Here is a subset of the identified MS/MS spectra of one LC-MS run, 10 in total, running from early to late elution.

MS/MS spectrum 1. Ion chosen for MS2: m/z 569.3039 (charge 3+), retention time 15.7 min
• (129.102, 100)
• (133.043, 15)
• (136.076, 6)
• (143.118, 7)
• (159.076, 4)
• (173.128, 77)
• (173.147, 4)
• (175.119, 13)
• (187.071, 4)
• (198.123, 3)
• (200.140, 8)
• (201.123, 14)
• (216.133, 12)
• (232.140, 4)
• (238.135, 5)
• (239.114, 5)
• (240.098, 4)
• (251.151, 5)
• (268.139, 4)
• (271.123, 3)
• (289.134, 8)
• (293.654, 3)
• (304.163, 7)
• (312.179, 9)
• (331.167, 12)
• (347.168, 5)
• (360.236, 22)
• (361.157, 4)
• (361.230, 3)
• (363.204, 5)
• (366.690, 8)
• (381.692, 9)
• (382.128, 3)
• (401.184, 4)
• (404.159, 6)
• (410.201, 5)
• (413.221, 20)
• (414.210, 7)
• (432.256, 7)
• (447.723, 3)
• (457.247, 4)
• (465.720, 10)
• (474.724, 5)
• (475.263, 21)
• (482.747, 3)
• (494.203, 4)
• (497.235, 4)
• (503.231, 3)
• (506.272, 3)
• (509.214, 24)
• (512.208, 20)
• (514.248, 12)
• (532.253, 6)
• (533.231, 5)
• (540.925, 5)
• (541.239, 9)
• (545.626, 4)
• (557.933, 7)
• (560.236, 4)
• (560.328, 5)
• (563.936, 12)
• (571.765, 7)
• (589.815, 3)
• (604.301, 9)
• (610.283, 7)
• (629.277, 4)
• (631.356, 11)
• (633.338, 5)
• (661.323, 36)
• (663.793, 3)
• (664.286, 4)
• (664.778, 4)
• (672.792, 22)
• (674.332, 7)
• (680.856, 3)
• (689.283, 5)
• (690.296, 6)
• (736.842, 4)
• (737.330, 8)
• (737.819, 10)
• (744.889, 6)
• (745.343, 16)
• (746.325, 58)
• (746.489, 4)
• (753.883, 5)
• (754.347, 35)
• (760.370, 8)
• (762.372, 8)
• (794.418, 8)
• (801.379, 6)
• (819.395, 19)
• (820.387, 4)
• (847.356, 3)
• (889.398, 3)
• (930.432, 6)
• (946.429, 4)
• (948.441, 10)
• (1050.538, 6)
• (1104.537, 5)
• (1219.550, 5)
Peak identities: 175.119: y1, 432.256: y4, 631.356: y6, 794.418: y7, 1050.538: y9, 589.815: y10^2, 753.883: y13^2, 545.626: y14^3, 200.140: b2, 457.247: b4, 680.856: y12-17^2, 744.889: y13-18^2, 136.076: Y immonium
Call: AKEQAKQQYAQAVSR [0.90]
Molecular formula: C72H120N24O24; Observed mass: 1704.890 Da

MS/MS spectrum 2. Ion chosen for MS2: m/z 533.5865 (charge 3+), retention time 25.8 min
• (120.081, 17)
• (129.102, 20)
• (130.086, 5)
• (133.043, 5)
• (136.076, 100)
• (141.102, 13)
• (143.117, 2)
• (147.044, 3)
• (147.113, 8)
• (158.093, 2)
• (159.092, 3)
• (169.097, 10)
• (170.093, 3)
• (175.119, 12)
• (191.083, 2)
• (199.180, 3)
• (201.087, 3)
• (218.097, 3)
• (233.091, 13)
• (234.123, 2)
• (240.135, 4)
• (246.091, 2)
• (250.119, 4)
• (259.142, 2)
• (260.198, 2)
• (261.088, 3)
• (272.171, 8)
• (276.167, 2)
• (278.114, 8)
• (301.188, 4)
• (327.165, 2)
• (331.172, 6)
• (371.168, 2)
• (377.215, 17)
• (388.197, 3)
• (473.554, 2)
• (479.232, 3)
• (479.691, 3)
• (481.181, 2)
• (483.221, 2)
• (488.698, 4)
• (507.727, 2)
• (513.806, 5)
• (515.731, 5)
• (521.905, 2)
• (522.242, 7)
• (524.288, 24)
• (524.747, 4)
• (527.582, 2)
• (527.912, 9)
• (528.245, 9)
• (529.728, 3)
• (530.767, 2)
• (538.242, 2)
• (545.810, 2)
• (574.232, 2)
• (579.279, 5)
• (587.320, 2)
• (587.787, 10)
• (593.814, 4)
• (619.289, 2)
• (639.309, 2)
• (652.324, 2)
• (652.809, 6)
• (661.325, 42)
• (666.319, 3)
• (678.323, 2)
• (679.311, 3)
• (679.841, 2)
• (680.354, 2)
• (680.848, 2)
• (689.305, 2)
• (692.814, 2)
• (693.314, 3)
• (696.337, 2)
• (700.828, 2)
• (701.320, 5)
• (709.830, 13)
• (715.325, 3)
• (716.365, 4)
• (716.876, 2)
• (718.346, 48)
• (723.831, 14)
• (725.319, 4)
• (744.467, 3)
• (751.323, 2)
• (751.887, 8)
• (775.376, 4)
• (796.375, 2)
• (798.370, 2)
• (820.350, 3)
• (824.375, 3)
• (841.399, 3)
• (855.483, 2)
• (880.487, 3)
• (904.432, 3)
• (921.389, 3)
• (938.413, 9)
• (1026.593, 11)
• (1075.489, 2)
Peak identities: 175.119: y1, 276.167: y2, 377.215: y3, 524.288: y4, 331.172: y5^2, 775.376: y6, 388.197: y6^2, 904.432: y7, 530.767: y8^2, 587.787: y9^2, 661.325: y10^2, 718.346: y11^2, 479.232: y11^3, 278.114: b2, 824.375: b6, 938.413: b7, 1075.489: b8, 538.242: b8^2, 158.093: y1-17, 259.142: y2-17, 579.279: y9-17^2, 652.324: y10-18^2, 652.809: y10-17^2, 709.830: y11-17^2, 261.088: b2-17, 921.389: b7-17, 529.728: b8-17^2, 250.119: a2, 796.375: a6, 527.582: parent-18^3, 527.912: parent-17^3, 120.081: F immonium, 136.076: Y immonium, 528.245: parent-17^3 M+1
Call: YNFNRENHFTTR [0.99]
Molecular formula: C70H99N23O21; Observed mass: 1597.738 Da

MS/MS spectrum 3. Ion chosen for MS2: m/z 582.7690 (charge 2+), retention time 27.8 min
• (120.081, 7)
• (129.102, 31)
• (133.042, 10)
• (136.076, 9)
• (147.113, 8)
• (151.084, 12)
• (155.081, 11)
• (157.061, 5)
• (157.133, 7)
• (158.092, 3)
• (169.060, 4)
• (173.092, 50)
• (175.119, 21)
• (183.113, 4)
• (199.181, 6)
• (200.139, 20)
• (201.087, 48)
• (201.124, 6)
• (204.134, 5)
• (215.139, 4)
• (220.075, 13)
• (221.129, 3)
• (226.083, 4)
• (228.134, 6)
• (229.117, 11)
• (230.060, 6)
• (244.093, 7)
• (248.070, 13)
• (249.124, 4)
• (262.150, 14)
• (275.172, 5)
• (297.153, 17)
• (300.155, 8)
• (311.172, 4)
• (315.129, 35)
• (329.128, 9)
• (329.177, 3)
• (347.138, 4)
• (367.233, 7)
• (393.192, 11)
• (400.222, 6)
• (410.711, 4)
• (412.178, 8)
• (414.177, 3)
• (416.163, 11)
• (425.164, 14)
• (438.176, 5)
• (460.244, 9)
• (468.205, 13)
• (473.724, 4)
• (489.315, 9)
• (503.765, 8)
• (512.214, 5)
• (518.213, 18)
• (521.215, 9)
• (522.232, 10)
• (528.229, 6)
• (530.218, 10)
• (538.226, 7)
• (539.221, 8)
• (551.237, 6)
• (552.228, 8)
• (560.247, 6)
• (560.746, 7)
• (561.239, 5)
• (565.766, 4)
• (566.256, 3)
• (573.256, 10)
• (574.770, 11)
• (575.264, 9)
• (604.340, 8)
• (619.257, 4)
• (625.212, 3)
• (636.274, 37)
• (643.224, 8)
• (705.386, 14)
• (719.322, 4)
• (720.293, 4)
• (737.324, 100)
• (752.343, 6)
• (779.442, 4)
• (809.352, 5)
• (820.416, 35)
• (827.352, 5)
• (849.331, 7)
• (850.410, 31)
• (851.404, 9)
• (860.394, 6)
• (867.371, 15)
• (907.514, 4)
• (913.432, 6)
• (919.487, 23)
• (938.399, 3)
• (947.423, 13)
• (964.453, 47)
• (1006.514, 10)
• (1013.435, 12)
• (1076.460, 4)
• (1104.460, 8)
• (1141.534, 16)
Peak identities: 175.119: y1, 262.150: y2, 393.192: y3, 522.232: y4, 636.274: y5, 737.324: y6, 850.410: y7, 964.453: y8, 201.087: b2, 315.129: b3, 158.092: y1-17, 619.257: y5-17, 719.322: y6-18, 720.293: y6-17, 947.423: y8-17, 473.724: y8-18^2, 1076.460: y9-17, 173.092: a2
Call: AENITNEMSR [0.99]
Molecular formula: C45H77N15O19S; Observed mass: 1163.523 Da

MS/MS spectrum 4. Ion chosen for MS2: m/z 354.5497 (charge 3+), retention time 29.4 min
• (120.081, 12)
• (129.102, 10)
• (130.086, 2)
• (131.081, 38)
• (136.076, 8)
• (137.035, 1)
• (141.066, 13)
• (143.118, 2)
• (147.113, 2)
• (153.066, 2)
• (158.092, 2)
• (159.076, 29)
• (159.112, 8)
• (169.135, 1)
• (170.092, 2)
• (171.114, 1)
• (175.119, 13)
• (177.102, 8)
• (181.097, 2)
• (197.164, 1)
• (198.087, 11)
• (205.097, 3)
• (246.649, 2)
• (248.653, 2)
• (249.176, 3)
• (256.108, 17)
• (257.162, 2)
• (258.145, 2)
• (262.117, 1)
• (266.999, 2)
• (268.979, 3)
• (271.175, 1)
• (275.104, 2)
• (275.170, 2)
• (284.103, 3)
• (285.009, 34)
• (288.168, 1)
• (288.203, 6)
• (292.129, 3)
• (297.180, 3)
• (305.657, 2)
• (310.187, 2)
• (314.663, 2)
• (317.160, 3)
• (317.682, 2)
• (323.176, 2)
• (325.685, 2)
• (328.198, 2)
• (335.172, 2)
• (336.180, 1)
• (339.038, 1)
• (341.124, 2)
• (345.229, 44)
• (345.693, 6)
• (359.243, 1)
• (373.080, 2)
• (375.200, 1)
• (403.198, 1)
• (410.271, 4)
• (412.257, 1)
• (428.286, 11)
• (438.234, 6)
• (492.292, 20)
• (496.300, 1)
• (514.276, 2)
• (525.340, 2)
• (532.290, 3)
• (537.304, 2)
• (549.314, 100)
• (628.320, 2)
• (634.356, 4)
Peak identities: 147.113: y1, 275.170: y2, 438.234: y3, 537.304: y4, 634.356: y5, 317.682: y5^2, 428.286: b4, 525.340: b5, 129.102: y1-18, 130.086: y1-17, 257.162: y2-18, 258.145: y2-17, 410.271: b4-18, 159.112: a2, 136.076: Y immonium
Call: SVKLPVYQK [0.90]
Molecular formula: C50H84N12O13; Observed mass: 1060.627 Da

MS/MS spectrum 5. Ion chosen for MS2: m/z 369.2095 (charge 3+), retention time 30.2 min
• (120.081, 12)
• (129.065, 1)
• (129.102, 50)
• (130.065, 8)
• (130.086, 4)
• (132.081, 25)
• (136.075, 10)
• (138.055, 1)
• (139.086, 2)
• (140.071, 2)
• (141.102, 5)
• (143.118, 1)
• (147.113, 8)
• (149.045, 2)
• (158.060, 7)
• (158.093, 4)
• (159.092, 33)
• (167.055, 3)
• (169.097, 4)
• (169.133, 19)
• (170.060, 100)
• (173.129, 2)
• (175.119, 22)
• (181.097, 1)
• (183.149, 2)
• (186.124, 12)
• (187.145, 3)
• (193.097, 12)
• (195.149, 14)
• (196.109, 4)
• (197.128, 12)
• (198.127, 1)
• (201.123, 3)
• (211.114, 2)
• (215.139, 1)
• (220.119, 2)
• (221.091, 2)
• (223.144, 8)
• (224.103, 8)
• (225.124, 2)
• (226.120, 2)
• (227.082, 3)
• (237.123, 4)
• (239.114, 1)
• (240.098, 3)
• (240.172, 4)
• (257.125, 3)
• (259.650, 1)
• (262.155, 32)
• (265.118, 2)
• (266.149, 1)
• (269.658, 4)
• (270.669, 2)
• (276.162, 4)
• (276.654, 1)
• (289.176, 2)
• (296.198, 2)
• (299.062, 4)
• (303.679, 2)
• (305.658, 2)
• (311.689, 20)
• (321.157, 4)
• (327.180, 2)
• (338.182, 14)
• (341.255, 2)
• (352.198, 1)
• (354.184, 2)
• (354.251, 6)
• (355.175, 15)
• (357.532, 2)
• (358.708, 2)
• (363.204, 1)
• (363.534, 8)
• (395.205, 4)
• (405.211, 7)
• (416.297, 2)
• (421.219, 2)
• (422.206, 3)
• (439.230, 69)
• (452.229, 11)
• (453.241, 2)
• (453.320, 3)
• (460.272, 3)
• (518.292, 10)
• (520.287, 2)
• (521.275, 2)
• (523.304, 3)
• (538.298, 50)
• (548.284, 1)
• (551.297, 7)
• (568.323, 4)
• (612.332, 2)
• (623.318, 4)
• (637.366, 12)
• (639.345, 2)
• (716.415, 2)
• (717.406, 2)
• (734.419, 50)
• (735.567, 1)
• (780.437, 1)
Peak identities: 175.119: y1, 338.182: y2, 439.230: y3, 220.119: y3^2, 538.298: y4, 637.366: y5, 734.419: y6, 460.272: y8^2, 568.323: b5, 158.093: y1-17, 321.157: y2-17, 421.219: y3-18, 422.206: y3-17, 211.114: y3-18^2, 520.287: y4-18, 521.275: y4-17, 716.415: y6-18, 358.708: y6-18^2, 355.175: b3-17, 452.229: b4-17, 551.297: b5-17, 363.204: parent-18^3, 363.534: parent-17^3, 169.133: int. PV-28, 173.129: int. VT-28, 186.124: int. GK, 197.128: int. PV, 201.123: int. VT, 237.123: int. TY-28, 265.118: int. TY, 296.198: int. PVV, 136.075: Y immonium, 159.092: W immonium
Call: WGKPVVTYR [0.99]
Molecular formula: C53H80N14O12; Observed mass: 1104.607 Da

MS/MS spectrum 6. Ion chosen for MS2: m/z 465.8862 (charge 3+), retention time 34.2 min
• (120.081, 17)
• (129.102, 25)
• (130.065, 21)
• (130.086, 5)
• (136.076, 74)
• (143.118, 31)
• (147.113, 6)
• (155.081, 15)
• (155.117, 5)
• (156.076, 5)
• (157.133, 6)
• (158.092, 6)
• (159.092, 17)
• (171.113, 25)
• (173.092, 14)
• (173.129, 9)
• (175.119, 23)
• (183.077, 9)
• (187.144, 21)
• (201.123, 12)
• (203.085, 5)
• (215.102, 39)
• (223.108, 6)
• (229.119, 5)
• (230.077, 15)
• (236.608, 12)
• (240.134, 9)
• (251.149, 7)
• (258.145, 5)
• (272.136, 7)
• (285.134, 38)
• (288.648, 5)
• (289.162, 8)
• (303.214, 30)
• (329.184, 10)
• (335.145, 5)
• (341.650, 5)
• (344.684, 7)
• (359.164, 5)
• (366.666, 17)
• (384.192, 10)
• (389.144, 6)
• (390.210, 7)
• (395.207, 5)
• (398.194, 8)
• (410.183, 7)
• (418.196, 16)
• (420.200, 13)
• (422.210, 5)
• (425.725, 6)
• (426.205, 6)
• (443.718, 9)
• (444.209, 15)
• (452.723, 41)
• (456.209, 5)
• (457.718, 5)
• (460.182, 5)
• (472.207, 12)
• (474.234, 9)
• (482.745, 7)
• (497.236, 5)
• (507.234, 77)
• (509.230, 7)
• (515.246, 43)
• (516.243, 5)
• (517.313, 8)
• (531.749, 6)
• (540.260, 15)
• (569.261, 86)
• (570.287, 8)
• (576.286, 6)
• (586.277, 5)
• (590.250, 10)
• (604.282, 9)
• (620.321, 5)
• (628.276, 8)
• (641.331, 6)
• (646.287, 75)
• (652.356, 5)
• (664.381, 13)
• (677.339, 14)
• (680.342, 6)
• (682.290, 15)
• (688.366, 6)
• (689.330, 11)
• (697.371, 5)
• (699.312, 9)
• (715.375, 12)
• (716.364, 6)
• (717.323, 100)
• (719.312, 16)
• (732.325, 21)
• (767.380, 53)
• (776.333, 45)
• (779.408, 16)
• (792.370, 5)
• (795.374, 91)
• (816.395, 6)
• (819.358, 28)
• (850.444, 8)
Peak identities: 175.119: y1, 289.162: y2, 420.200: y3, 507.234: y4, 620.321: y5, 677.339: y6, 792.370: y7, 604.282: b5, 719.312: b6, 776.333: b7, 158.092: y1-17, 272.136: y2-17, 586.277: b5-18, 576.286: a5, 159.092: W immonium
Call: RSSSWDGISMNR [0.99]
Molecular formula: C56H90N20O20S; Observed mass: 1394.637 Da

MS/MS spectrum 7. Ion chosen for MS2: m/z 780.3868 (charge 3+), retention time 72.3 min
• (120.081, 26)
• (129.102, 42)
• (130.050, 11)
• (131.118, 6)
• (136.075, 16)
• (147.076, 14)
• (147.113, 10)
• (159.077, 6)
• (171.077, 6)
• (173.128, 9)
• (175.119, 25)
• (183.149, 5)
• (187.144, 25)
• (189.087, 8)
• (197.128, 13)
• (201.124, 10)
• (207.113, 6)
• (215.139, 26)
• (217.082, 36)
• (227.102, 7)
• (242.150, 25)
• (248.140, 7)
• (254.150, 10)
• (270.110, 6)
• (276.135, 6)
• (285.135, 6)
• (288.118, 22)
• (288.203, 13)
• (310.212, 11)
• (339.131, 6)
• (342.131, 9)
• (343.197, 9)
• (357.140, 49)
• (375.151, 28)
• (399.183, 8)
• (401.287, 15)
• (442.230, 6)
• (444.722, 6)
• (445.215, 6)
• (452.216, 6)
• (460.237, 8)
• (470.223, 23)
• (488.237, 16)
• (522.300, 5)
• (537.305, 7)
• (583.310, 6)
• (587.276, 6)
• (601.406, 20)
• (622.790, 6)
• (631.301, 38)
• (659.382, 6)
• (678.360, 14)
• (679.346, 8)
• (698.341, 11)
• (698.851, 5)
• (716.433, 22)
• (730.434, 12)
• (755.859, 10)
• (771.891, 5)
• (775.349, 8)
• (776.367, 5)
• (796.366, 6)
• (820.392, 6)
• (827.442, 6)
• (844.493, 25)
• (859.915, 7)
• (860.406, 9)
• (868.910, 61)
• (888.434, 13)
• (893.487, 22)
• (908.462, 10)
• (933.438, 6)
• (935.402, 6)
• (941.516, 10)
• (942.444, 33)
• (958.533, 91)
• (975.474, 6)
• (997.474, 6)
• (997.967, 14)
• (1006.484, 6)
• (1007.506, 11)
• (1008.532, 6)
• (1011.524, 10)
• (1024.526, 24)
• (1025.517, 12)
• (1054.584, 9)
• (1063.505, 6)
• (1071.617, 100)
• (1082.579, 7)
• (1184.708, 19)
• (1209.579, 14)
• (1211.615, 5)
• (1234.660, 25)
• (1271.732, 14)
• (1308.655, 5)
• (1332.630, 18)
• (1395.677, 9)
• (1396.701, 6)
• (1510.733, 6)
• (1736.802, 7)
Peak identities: 147.113: y1, 679.346: y5, 908.462: y7, 1209.579: y10, 1308.655: y11, 1395.677: y12, 698.341: y12^2, 1510.733: y13, 755.859: y13^2, 820.392: y14^2, 1736.802: y15, 868.910: y15^2, 942.444: y16^2, 1006.484: y17^2, 215.139: b2, 1332.630: b12, 129.102: y1-18, 859.915: y15-18^2, 860.406: y15-17^2, 933.438: y16-18^2, 997.474: y17-18^2, 997.967: y17-17^2, 197.128: b2-18, 310.212: b3-18, 187.144: a2, 342.131: int. PED, 343.197: int. TIQ, 120.081: F immonium
Call: ITIQFPEDSVSDVTQNRFDK [0.99]
Molecular formula: C102H159N27O36; Observed mass: 2338.139 Da
Another precursor seems to contribute: TDASILNQDSIIIR (2+, m/z 779.92): 175.119: y1, 217.082: b2, 288.118: b3, 288.203: y2, 375.151: b4, 401.287: y3, 488.237: b5, 601.406: y5, 716.433: y6, 844.493: y7, 958.533: y8, 1071.617: y9, 1184.708: y10, 1271.732: y11

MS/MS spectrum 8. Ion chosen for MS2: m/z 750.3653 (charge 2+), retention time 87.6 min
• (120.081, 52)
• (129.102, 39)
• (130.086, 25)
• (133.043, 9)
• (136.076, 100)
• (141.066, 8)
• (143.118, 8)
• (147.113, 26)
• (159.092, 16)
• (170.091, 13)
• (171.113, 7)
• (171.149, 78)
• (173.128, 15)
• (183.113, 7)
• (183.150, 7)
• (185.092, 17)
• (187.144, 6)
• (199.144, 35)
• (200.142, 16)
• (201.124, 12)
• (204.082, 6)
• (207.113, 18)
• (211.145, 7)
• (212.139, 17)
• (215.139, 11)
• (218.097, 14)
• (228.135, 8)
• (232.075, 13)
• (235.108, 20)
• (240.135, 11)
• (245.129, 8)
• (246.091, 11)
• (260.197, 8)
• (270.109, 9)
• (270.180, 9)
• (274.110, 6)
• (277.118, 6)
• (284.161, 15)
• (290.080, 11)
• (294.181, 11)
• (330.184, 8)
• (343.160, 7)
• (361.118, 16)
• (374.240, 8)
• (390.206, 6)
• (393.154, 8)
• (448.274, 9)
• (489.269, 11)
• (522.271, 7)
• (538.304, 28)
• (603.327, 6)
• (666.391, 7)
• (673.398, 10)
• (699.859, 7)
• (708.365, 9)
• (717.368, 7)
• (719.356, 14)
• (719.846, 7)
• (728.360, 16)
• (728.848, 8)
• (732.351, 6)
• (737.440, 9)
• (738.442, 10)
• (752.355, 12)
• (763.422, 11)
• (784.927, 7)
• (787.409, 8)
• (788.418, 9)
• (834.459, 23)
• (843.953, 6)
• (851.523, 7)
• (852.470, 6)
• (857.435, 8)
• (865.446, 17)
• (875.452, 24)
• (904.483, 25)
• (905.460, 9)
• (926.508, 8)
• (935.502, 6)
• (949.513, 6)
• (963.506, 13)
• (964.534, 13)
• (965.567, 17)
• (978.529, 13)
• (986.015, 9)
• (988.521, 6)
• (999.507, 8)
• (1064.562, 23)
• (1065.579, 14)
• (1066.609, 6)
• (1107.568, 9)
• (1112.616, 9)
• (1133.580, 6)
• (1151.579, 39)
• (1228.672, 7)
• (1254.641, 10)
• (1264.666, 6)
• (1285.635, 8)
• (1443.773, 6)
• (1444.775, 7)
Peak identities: 147.113: y1, 294.181: y2, 522.271: y5, 752.355: y7, 865.446: y8, 978.529: y9, 1107.568: y10, 1254.641: y11, 246.091: b2, 393.154: b3, 129.102: y1-18, 130.086: y1-17, 218.097: a2, 120.081: F immonium
Call: NMFEILTENGGFK [0.99]
Molecular formula: C67H102N16O21S; Observed mass: 1498.716 Da
Another precursor seems to contribute: FSISTEASLDSTLK (2+, m/z 749.89): 235.108: b2, 260.197: y2, 448.274: y4, 763.422: y7, 834.459: y8, 963.506: y9, 1151.579: y11, 1264.666: y12

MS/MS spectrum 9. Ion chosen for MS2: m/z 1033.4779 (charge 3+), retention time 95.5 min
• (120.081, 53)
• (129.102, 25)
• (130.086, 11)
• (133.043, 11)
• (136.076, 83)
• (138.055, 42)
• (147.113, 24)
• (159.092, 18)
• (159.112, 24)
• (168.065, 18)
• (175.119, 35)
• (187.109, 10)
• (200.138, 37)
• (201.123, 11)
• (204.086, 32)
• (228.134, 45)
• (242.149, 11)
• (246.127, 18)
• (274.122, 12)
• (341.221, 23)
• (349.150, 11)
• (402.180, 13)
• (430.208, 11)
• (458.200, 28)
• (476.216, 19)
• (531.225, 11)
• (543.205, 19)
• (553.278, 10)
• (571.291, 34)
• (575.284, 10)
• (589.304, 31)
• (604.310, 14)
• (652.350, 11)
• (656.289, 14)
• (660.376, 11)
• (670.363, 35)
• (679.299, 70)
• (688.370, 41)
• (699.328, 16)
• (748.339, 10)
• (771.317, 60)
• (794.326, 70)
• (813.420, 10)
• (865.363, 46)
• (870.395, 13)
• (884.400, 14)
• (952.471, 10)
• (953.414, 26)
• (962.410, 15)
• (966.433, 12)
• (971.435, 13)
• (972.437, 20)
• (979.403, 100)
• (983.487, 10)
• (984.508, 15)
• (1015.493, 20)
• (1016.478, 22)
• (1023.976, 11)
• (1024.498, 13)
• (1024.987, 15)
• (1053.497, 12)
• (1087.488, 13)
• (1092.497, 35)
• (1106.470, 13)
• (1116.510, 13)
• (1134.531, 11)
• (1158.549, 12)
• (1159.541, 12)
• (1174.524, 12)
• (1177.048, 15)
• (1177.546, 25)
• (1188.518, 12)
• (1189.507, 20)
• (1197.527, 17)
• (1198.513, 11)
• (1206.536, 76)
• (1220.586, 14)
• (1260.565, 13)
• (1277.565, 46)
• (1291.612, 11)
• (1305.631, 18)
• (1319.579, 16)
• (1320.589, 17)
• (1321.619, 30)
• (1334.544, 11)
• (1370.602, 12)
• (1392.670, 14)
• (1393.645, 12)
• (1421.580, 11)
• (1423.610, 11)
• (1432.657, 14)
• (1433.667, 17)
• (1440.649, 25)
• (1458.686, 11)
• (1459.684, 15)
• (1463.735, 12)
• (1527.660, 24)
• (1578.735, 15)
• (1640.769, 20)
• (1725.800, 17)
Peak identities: 175.119: y1, 679.299: y5, 794.326: y6, 865.363: y7, 979.403: y8, 1092.497: y9, 1206.536: y10, 1277.565: y11, 1440.649: y12, 1527.660: y13, 1640.769: y14, 476.216: b5, 589.304: b6, 688.370: b7, 1458.686: b15, 1188.518: y10-18, 1189.507: y10-17, 1260.565: y11-17, 1423.610: y12-17, 1197.527: y22-17^2, 458.200: b5-18, 571.291: b6-18, 670.363: b7-18, 983.487: b10-18, 660.376: a7, 159.112: int. SV-28, 187.109: int. SV, 200.138: int. NL-28, 201.123: int. LS, 228.134: int. NL, 349.150: int. YAN, 543.205: int. PTDGGD, 133.043: C(cam) immonium, 136.076: Y immonium, 159.092: W immonium, 1459.684: b15 M+1
Call: MGTSVIVPTDGGDLDLSYANLNADGTC(cam)WR [0.99]
Molecular formula: C131H204N36O47S2; Observed mass: 3097.412 Da

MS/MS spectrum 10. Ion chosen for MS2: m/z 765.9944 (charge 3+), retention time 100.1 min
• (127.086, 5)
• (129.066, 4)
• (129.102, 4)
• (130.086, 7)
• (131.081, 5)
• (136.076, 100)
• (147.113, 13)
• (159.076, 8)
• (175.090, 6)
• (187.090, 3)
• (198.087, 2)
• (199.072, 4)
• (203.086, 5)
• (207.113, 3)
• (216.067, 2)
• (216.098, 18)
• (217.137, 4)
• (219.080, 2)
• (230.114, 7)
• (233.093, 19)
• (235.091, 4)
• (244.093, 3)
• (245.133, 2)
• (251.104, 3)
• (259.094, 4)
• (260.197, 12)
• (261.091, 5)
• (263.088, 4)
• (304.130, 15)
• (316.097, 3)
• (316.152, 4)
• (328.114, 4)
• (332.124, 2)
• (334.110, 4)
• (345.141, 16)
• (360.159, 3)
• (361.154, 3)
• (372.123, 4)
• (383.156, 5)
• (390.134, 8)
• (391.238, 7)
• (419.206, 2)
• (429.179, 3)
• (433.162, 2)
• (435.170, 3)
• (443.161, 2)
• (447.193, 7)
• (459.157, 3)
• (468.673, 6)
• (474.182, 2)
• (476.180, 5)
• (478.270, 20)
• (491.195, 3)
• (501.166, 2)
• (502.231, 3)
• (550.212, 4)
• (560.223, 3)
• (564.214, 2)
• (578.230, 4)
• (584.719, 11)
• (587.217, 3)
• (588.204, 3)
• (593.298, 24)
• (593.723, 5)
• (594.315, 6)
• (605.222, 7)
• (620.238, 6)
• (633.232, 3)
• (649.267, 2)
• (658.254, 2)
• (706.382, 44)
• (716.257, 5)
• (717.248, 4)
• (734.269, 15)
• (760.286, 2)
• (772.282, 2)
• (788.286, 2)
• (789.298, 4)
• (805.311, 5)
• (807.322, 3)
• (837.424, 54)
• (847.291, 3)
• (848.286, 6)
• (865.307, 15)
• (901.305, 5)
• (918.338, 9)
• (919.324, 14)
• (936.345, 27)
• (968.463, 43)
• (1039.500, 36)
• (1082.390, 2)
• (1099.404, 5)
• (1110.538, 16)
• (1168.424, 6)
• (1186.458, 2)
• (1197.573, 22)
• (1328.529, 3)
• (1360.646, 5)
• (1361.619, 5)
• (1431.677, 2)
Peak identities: 147.113: y1, 260.197: y2, 391.238: y3, 478.270: y4, 593.298: y5, 706.382: y6, 837.424: y7, 968.463: y8, 1039.500: y9, 1110.538: y10, 1197.573: y11, 1360.646: y12, 1431.677: y13, 216.098: b2, 345.141: b3, 476.180: b4, 605.222: b5, 734.269: b6, 865.307: b7, 936.345: b8, 1099.404: b9, 1328.529: b12, 129.102: y1-18, 130.086: y1-17, 198.087: b2-18, 199.072: b2-17, 328.114: b3-17, 459.157: b4-17, 587.217: b5-18, 588.204: b5-17, 716.257: b6-18, 717.248: b6-17, 847.291: b7-18, 848.286: b7-17, 918.338: b8-18, 919.324: b8-17, 1082.390: b9-17, 1168.424: b10-18, 131.081: int. SA-28, 159.076: int. SA, 175.090: int. MA-28, 203.086: int. MA, 217.137: int. MI-28, 219.080: int. SM, 230.114: int. SAA, 233.093: int. YS-18, 235.091: int. MM-28, 244.093: int. NE, 245.133: int. MI, 251.104: int. YS, 259.094: int. EE, 261.091: int. EM, 263.088: int. MM, 316.097: int. DSM-18, 316.152: int. IDS, 334.110: int. DSM, 360.159: int. MID, 361.154: int. SAAM, 372.123: int. EME-18, 390.134: int. EME, 447.193: int. MIDS, 136.076: Y immonium
Call: TNEMEEMAYSAAMMIDSMLK [0.99]
Molecular formula: C94H154N22O34S5; Observed mass: 2294.961 Da

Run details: The biological material was derived from Dicentrarchus labrax. Experimental condition: material: blood serum. Proteolysis was carried out with trypsin. Data acquired on Orbitrap Exploris 480.